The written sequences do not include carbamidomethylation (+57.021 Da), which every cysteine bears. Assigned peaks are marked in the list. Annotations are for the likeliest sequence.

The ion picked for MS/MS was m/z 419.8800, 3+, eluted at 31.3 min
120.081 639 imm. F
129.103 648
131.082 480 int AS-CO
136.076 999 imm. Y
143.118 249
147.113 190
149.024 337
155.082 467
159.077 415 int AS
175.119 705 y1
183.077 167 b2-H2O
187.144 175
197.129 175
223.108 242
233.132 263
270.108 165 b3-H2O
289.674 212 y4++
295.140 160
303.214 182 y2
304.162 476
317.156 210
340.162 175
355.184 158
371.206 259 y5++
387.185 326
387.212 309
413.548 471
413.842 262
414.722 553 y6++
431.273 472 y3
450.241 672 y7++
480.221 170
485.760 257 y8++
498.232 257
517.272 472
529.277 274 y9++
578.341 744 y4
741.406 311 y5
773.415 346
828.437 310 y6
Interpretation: Q(+0.98)ASAASYFQKR
Chance of being right: 95%
Next best: none
Calculated mass: 1256.6150 Da
Precursor mass error: +2.6 ppm
Explained intensity: 54%
Protein's organism: Homo sapiens
Residues the ladder does not order: Q1-A2

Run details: The sample is from Homo sapiens. Digest: trypsin. The spectra were recorded with HCD fragmentation.